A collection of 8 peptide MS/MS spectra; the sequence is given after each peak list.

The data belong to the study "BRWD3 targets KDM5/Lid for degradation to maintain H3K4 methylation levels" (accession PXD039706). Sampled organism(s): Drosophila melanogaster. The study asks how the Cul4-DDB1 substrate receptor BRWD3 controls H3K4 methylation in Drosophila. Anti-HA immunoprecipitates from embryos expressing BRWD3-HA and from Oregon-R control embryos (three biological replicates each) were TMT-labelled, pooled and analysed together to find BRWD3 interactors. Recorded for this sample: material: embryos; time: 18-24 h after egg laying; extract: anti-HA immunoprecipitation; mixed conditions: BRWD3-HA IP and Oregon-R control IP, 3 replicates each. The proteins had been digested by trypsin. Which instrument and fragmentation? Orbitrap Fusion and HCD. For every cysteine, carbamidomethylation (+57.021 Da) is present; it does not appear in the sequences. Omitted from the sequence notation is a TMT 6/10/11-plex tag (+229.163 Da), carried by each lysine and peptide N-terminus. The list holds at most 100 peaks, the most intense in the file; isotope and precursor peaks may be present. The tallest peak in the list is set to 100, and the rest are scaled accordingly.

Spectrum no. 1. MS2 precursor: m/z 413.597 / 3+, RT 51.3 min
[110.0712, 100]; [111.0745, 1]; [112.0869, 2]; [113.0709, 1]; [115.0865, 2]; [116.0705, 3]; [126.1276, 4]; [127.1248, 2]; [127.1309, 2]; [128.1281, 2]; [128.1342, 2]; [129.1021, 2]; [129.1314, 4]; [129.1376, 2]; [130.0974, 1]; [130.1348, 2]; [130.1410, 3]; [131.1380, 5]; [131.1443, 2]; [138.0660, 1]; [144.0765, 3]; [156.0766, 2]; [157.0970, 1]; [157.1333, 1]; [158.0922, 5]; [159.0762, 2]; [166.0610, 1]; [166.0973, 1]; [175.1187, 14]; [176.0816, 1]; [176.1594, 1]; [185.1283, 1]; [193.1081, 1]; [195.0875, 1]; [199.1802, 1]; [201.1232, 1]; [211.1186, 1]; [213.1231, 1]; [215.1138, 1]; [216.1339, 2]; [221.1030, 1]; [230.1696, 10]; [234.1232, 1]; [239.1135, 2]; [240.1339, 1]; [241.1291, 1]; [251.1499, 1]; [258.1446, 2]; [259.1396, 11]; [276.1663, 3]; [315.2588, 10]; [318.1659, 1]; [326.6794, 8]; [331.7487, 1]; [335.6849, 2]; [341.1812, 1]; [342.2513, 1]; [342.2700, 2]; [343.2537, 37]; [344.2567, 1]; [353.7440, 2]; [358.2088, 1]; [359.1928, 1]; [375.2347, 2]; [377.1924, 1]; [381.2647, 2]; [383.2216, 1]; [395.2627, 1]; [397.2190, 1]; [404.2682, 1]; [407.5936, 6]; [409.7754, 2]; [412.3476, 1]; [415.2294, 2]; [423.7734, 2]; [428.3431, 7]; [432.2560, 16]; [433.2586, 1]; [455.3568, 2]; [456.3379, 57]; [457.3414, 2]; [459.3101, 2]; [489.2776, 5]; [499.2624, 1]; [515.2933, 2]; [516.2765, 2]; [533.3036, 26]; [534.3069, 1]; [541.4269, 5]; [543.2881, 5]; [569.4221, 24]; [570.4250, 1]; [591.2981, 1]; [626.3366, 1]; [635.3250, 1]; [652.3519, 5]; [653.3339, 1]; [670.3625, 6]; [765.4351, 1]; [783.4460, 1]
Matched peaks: y1 = 175.1187, y2 = 276.1663, y3 = 375.2347, y4 = 432.2560, y5 = 533.3036, y6 = 670.3625, y6++ = 335.6849, y7 = 783.4460, b1 = 343.2537, b2 = 456.3379, b3 = 569.4221, b4++ = 353.7440, b5++ = 404.2682, y1-NH3 = 158.0922, y2-NH3 = 259.1396, y3-NH3 = 358.2088, y4-NH3 = 415.2294, y5-H2O = 515.2933, y5-NH3 = 516.2765, y6-H2O = 652.3519, y6-NH3 = 653.3339, y6-H2O++ = 326.6794, y7-H2O = 765.4351, y7-H2O++ = 383.2216, b5-H2O++ = 395.2627, b6-H2O++ = 423.7734, a1 = 315.2588, a2 = 428.3431, a3 = 541.4269, p-H2O+++ = 407.5936, int. GV-CO = 129.1021, int. GV = 157.0970, int. TG = 159.0762, int. VT = 201.1232, int. HT-CO = 211.1186, int. HT-H2O = 221.1030, int. HT = 239.1135, int. TGV-H2O = 240.1339, int. IH = 251.1499, int. TGV = 258.1446, int. TGVT = 359.1928, H immonium = 110.0712, R-NH3 immonium = 112.0869, tag ion = 230.1696, reporter ion = 126.1276, reporter ion = 127.1248, reporter ion = 127.1309, reporter ion = 128.1281, reporter ion = 128.1342, reporter ion = 129.1314, reporter ion = 129.1376, reporter ion = 130.1348, reporter ion = 130.1410, reporter ion = 131.1380, reporter ion = 131.1443, H immonium M+1 = 111.0745, b1 M+1 = 344.2567, y4 M+1 = 433.2586, b2 M+1 = 457.3414, y5 M+1 = 534.3069, b3 M+1 = 570.4250
Proposed sequence: LLIHTGVTR (99%)
Mods: only the fixed ones
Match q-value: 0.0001
Protein's organism: Drosophila melanogaster
Measured neutral mass: 1237.769 Da

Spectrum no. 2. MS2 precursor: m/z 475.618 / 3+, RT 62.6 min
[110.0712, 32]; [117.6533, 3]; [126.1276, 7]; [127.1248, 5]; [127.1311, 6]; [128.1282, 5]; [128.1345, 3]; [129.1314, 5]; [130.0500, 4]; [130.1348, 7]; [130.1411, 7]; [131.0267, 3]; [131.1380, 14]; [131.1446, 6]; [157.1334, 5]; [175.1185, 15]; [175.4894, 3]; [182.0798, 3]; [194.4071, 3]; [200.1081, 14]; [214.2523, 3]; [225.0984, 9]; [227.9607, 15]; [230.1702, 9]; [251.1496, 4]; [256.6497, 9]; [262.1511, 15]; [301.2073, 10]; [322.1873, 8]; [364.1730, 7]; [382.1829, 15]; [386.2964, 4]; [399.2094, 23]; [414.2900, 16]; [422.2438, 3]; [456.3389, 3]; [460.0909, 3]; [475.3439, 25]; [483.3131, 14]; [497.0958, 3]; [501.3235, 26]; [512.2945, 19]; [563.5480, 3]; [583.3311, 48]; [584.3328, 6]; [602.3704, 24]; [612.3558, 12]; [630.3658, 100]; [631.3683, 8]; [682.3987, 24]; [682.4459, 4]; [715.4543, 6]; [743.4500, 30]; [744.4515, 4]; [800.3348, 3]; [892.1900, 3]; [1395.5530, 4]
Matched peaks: y1 = 175.1185, y2 = 262.1511, y3 = 399.2094, y3++ = 200.1081, y4 = 512.2945, y4++ = 256.6497, y5 = 583.3311, y6 = 682.3987, b1 = 301.2073, b2 = 414.2900, b3 = 501.3235, b4 = 630.3658, b5 = 743.4500, y3-NH3 = 382.1829, b3-H2O = 483.3131, b4-H2O = 612.3558, a2 = 386.2964, a4 = 602.3704, a5 = 715.4543, int. HS = 225.0984, int. IH = 251.1496, int. AIH = 322.1873, H immonium = 110.0712, tag ion = 230.1702, reporter ion = 126.1276, reporter ion = 127.1248, reporter ion = 127.1311, reporter ion = 128.1282, reporter ion = 128.1345, reporter ion = 129.1314, reporter ion = 130.1348, reporter ion = 130.1411, reporter ion = 131.1380, reporter ion = 131.1446, y5 M+1 = 584.3328, b4 M+1 = 631.3683, b5 M+1 = 744.4515
Proposed sequence: ALSELVAIHSR (99%)
Mods: only the fixed ones
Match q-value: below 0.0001
Protein's organism: Drosophila melanogaster
Measured neutral mass: 1423.832 Da

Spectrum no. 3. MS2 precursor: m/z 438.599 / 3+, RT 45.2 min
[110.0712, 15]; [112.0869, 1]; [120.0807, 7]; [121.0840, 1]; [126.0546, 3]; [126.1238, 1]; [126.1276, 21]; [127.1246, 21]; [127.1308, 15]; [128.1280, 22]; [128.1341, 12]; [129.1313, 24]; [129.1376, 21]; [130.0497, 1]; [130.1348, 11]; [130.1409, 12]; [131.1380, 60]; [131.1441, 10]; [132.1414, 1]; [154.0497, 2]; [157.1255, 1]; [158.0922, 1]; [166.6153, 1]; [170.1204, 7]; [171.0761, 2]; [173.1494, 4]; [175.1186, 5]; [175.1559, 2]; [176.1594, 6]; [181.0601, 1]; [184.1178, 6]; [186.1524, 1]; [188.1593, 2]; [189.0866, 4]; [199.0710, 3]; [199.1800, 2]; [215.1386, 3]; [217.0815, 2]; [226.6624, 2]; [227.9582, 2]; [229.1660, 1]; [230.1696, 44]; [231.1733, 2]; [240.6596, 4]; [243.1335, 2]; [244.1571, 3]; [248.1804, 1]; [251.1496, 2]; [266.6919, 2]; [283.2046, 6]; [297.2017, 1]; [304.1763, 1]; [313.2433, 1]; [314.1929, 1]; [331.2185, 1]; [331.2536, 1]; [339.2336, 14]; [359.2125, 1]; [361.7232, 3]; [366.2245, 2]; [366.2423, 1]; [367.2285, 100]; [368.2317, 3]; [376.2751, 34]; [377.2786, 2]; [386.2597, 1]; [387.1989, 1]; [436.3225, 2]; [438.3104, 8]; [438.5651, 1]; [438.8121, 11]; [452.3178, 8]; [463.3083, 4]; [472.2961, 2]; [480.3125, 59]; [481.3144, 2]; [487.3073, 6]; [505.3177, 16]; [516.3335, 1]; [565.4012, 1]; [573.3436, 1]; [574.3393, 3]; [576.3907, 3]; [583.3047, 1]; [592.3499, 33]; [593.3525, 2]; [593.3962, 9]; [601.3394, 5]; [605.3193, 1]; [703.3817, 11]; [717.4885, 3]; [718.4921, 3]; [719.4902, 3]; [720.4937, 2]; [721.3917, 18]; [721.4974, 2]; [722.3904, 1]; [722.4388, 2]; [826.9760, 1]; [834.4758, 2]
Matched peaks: y1 = 376.2751, y2 = 505.3177, y3 = 592.3499, y4 = 721.3917, y5 = 834.4758, b1 = 367.2285, b1++ = 184.1178, b2 = 480.3125, b2++ = 240.6596, b3 = 593.3962, b3++ = 297.2017, b4 = 722.4388, b4++ = 361.7232, y2-H2O = 487.3073, y2-H2O++ = 244.1571, y3-H2O = 574.3393, y4-H2O = 703.3817, a1 = 339.2336, a2 = 452.3178, a3 = 565.4012, int. ES-CO = 189.0866, int. ES-H2O = 199.0710, int. LE-CO = 215.1386, int. ES = 217.0815, int. LE = 243.1335, H immonium = 110.0712, tag ion = 230.1696, reporter ion = 126.1238, reporter ion = 126.1276, reporter ion = 127.1246, reporter ion = 127.1308, reporter ion = 128.1280, reporter ion = 128.1341, reporter ion = 129.1313, reporter ion = 129.1376, reporter ion = 130.1348, reporter ion = 130.1409, reporter ion = 131.1380, reporter ion = 131.1441, reporter ion M+1 = 132.1414, tag ion M+1 = 231.1733, b1 M+1 = 368.2317, y1 M+1 = 377.2786, b2 M+1 = 481.3144, y3 M+1 = 593.3525, y4 M+1 = 722.3904
Proposed sequence: HLLESEK (99%)
Mods: only the fixed ones
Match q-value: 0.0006
Measured neutral mass: 1312.775 Da

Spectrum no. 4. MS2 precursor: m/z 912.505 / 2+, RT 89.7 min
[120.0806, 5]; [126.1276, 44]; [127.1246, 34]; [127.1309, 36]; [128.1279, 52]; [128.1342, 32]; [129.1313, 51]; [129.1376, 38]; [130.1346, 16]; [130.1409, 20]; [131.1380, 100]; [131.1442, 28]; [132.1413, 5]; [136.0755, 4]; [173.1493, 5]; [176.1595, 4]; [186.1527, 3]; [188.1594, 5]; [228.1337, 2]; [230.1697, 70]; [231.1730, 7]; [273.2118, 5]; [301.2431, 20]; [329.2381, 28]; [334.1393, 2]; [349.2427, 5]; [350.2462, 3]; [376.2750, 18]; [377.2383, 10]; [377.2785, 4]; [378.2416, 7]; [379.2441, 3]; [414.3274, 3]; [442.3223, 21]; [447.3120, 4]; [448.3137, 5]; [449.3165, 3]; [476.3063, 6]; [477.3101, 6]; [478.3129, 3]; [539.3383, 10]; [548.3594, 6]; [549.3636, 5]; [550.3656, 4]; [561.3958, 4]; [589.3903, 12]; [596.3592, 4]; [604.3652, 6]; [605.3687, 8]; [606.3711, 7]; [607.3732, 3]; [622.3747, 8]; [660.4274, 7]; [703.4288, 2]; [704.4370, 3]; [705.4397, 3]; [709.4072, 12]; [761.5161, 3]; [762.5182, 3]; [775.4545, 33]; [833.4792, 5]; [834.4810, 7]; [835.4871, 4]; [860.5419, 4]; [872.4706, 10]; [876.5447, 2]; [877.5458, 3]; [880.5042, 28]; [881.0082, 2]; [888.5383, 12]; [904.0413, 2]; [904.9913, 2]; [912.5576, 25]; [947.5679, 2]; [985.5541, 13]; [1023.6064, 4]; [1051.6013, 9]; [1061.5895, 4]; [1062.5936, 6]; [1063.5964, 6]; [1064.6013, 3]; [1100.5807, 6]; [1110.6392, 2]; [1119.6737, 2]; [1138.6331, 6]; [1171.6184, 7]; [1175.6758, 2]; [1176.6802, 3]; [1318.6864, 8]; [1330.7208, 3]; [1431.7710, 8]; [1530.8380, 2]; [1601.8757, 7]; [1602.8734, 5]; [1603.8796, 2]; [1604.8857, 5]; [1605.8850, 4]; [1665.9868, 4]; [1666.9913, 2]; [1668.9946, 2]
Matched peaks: y1 = 376.2750, y2 = 539.3383, b1 = 329.2381, b2 = 442.3223, b3 = 589.3903, b4 = 660.4274, b5 = 775.4545, b6 = 888.5383, b7 = 1051.6013, b8 = 1138.6331, y3-CH4SO = 622.3747, y4-CH4SO = 709.4072, y5-CH4SO = 872.4706, y6-CH4SO = 985.5541, y7-CH4SO = 1100.5807, y8-CH4SO = 1171.6184, y9-CH4SO = 1318.6864, y10-CH4SO = 1431.7710, a1 = 301.2431, a2 = 414.3274, a3 = 561.3958, a6 = 860.5419, a7 = 1023.6064, a8 = 1110.6392, p-CH4SO++ = 880.5042, int. FAD = 334.1393, F immonium = 120.0806, Y immonium = 136.0755, tag ion = 230.1697, reporter ion = 126.1276, reporter ion = 127.1246, reporter ion = 127.1309, reporter ion = 128.1279, reporter ion = 128.1342, reporter ion = 129.1313, reporter ion = 129.1376, reporter ion = 130.1346, reporter ion = 130.1409, reporter ion = 131.1380, reporter ion = 131.1442, reporter ion M+1 = 132.1413, tag ion M+1 = 231.1730, y1 M+1 = 377.2785, p-CH4SO++ M+1 = 881.0082
Proposed sequence: VLFADLYSM[+15.9949]YK (99%)
Mods: oxidation on M9
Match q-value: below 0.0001
Protein's organism: Drosophila melanogaster
Measured neutral mass: 1822.995 Da

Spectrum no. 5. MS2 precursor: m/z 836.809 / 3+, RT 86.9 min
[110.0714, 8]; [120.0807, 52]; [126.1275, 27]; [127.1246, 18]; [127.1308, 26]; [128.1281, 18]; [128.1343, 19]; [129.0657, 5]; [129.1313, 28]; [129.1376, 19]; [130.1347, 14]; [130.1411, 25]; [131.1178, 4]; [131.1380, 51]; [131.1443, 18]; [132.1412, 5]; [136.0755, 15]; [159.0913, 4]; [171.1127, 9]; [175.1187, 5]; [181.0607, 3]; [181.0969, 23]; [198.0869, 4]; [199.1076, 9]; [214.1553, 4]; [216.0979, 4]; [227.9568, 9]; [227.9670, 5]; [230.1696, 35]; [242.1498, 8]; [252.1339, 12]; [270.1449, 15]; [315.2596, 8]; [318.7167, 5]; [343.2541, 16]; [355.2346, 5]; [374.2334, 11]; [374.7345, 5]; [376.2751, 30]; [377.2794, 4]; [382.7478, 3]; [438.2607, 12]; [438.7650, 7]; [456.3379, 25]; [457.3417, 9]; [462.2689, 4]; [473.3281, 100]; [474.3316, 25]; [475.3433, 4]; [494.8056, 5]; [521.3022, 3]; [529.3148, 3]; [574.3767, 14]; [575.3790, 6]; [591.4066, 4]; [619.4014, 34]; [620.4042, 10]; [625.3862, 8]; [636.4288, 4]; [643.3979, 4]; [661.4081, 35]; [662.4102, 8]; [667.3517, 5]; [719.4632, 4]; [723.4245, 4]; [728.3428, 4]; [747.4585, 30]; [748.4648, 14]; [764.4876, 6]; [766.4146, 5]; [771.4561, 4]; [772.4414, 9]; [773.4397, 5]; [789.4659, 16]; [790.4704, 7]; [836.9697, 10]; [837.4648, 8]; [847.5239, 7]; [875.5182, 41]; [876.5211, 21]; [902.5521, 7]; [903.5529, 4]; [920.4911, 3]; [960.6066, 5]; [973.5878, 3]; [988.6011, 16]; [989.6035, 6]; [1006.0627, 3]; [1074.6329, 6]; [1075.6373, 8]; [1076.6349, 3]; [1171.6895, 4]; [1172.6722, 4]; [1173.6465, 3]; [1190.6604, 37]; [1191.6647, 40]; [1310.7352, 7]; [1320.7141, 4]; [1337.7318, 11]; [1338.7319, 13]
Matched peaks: y1 = 376.2751, y2 = 473.3281, y3 = 574.3767, y4 = 661.4081, y5 = 789.4659, y6 = 902.5521, y7 = 973.5878, y8 = 1074.6329, y9 = 1171.6895, b1 = 343.2541, b2 = 456.3379, b3 = 619.4014, b4 = 747.4585, b5 = 875.5182, b6 = 988.6011, b7 = 1075.6373, b8 = 1190.6604, b9 = 1337.7318, y4-H2O = 643.3979, y5-H2O = 771.4561, y5-NH3 = 772.4414, b9-NH3 = 1320.7141, a1 = 315.2596, a3 = 591.4066, a4 = 719.4632, a5 = 847.5239, a6 = 960.6066, int. PT-CO = 171.1127, int. PT-H2O = 181.0969, int. QS-H2O = 198.0869, int. PT = 199.1076, int. QL-CO = 214.1553, int. QS = 216.0979, int. QL = 242.1498, int. PTA-H2O = 252.1339, int. PTA = 270.1449, F immonium = 120.0807, Y immonium = 136.0755, tag ion = 230.1696, reporter ion = 126.1275, reporter ion = 127.1246, reporter ion = 127.1308, reporter ion = 128.1281, reporter ion = 128.1343, reporter ion = 129.1313, reporter ion = 129.1376, reporter ion = 130.1347, reporter ion = 130.1411, reporter ion = 131.1380, reporter ion = 131.1443, reporter ion M+1 = 132.1412, y1 M+1 = 377.2794, b2 M+1 = 457.3417, y2 M+1 = 474.3316, y3 M+1 = 575.3790, b3 M+1 = 620.4042, y4 M+1 = 662.4102, b4 M+1 = 748.4648, y5-NH3 M+1 = 773.4397, y5 M+1 = 790.4704, b5 M+1 = 876.5211, y6 M+1 = 903.5529, b6 M+1 = 989.6035, b7 M+1 = 1076.6349, b8 M+1 = 1191.6647, b9 M+1 = 1338.7319
Proposed sequence: ILYQQLSDFPTALQSTPK (99%)
Mods: only the fixed ones
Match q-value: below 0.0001
Measured neutral mass: 2507.405 Da

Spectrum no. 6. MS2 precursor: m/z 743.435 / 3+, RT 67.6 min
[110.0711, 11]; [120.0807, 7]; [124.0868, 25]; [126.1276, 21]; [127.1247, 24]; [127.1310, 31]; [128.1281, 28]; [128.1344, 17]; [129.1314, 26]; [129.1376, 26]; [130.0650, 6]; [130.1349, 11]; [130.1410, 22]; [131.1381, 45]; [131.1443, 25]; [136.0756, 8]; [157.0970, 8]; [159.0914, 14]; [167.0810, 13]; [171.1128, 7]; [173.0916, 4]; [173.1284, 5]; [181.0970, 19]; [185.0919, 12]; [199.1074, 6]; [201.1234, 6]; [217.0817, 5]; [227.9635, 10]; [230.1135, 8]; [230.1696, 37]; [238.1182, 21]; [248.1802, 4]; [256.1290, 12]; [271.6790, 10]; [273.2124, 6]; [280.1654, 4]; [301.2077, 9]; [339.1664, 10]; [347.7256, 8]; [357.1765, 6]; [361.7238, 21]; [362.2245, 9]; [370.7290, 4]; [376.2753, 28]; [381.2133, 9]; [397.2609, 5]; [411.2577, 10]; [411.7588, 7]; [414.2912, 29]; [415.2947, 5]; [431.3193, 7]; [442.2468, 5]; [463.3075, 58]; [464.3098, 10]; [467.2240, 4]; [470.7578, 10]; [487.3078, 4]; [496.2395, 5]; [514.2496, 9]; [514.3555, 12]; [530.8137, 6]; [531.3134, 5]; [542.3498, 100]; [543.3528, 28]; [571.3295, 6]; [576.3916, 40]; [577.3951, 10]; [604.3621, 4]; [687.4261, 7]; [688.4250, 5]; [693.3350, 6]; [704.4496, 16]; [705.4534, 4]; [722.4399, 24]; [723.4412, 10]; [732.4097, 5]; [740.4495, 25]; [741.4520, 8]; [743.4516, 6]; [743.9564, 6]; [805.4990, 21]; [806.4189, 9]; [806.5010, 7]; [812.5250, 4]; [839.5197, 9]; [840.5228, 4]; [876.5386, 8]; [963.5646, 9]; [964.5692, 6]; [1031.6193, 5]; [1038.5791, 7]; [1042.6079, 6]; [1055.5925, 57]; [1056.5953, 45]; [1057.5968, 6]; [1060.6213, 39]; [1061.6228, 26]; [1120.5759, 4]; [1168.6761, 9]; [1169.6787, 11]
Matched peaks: y1 = 376.2753, y2 = 463.3075, y3 = 576.3916, y4 = 704.4496, y5 = 805.4990, y6 = 876.5386, y7 = 963.5646, y8 = 1060.6213, y8++ = 530.8137, b1 = 301.2077, b2 = 414.2912, b3 = 542.3498, b5 = 740.4495, b6 = 839.5197, b8 = 1055.5925, b9 = 1168.6761, y4-NH3 = 687.4261, y8-H2O = 1042.6079, b5-H2O = 722.4399, a1 = 273.2124, a3 = 514.3555, int. PS-CO = 157.0970, int. PS-H2O = 167.0810, int. PT-CO = 171.1128, int. AT = 173.0916, int. TV-CO = 173.1284, int. PT-H2O = 181.0970, int. PS = 185.0919, int. PT = 199.1074, int. TV = 201.1234, int. TD = 217.0817, int. TQ = 230.1135, int. PSA-H2O = 238.1182, int. PSA = 256.1290, int. PSAT = 357.1765, int. PTVTD = 514.2496, tag ion = 230.1696, reporter ion = 126.1276, reporter ion = 127.1247, reporter ion = 127.1310, reporter ion = 128.1281, reporter ion = 128.1344, reporter ion = 129.1314, reporter ion = 129.1376, reporter ion = 130.1349, reporter ion = 130.1410, reporter ion = 131.1381, reporter ion = 131.1443, b2 M+1 = 415.2947, y2 M+1 = 464.3098, y8++ M+1 = 531.3134, b3 M+1 = 543.3528, y3 M+1 = 577.3951, y4-NH3 M+1 = 688.4250, y4 M+1 = 705.4534, b5-H2O M+1 = 723.4412, b5 M+1 = 741.4520, y5 M+1 = 806.5010, b6 M+1 = 840.5228, y7 M+1 = 964.5692, b8 M+1 = 1056.5953, b8 M+2 = 1057.5968, y8 M+1 = 1061.6228, b9 M+1 = 1169.6787
Proposed sequence: ALQPTVTDIPSATQLSK (99%)
Mods: only the fixed ones
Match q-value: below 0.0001
Measured neutral mass: 2227.283 Da

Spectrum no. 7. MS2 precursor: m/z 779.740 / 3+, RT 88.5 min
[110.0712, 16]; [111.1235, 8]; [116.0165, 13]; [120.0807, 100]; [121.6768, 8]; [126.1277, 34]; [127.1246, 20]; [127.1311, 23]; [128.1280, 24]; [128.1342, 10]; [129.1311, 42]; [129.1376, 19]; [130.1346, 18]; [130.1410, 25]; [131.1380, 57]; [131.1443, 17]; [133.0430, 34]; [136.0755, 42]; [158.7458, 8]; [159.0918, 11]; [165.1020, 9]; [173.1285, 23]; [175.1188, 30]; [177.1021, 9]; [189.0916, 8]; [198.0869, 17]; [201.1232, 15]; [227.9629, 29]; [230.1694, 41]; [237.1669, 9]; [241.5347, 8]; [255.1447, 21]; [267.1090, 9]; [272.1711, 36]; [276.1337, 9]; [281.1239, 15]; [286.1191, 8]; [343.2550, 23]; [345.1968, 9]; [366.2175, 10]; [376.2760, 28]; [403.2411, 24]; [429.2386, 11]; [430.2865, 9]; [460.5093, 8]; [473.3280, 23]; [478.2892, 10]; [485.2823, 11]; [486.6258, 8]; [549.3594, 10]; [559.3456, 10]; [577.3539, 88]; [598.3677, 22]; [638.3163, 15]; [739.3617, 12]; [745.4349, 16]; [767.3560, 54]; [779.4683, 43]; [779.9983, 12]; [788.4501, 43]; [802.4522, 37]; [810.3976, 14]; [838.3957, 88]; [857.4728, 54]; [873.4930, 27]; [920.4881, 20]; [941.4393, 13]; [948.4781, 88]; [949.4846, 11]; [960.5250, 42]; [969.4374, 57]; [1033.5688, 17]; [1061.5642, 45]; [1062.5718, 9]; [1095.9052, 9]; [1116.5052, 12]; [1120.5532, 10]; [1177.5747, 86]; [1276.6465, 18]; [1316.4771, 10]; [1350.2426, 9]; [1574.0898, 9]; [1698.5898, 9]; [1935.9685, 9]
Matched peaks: y1 = 175.1188, y2 = 272.1711, y4 = 485.2823, y5 = 598.3677, y6 = 745.4349, y7 = 802.4522, y8 = 873.4930, y9 = 960.5250, y10 = 1120.5532, y11 = 1177.5747, y12 = 1276.6465, b1 = 343.2550, b2 = 430.2865, b3 = 577.3539, b6 = 788.4501, b7 = 948.4781, b8 = 1061.5642, y2-NH3 = 255.1447, b3-H2O = 559.3456, a3 = 549.3594, a7 = 920.4881, a8 = 1033.5688, int. AGF = 276.1337, F immonium = 120.0807, C(cam) immonium = 133.0430, tag ion = 230.1694, reporter ion = 126.1277, reporter ion = 127.1246, reporter ion = 127.1311, reporter ion = 128.1280, reporter ion = 128.1342, reporter ion = 129.1311, reporter ion = 129.1376, reporter ion = 130.1346, reporter ion = 130.1410, reporter ion = 131.1380, reporter ion = 131.1443, b7 M+1 = 949.4846, b8 M+1 = 1062.5718
Proposed sequence: LSFPGGCLVGCSAGFLNVPR (99%)
Mods: only the fixed ones
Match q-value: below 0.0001
Protein's organism: Drosophila melanogaster
Measured neutral mass: 2336.198 Da

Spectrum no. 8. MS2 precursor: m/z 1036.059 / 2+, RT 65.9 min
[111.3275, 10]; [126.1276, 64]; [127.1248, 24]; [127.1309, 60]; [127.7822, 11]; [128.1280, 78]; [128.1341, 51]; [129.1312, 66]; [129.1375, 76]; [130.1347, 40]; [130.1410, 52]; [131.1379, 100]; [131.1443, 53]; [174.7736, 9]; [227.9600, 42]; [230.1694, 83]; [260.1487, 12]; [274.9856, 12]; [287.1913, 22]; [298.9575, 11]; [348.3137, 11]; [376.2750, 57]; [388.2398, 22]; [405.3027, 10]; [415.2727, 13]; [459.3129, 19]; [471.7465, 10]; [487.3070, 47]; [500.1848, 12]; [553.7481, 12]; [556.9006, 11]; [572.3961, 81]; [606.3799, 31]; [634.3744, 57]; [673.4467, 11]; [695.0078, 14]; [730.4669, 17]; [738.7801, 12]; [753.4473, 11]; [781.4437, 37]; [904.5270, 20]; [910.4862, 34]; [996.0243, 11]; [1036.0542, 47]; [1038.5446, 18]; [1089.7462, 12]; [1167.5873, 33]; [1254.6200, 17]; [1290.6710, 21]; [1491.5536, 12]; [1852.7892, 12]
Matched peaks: y1 = 376.2750, y3 = 572.3961, y4 = 673.4467, y5 = 730.4669, y7 = 904.5270, y10 = 1290.6710, b1 = 287.1913, b2 = 388.2398, b3 = 487.3070, b4 = 634.3744, b5 = 781.4437, b6 = 910.4862, b7 = 1038.5446, b8 = 1167.5873, b9 = 1254.6200, a3 = 459.3129, a4 = 606.3799, a5 = 753.4473, p++ = 1036.0542, tag ion = 230.1694, reporter ion = 126.1276, reporter ion = 127.1248, reporter ion = 127.1309, reporter ion = 128.1280, reporter ion = 128.1341, reporter ion = 129.1312, reporter ion = 129.1375, reporter ion = 130.1347, reporter ion = 130.1410, reporter ion = 131.1379, reporter ion = 131.1443
Proposed sequence: GTVFFEQESSGTPVK (99%)
Mods: only the fixed ones
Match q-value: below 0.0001
Protein's organism: Drosophila melanogaster
Measured neutral mass: 2070.103 Da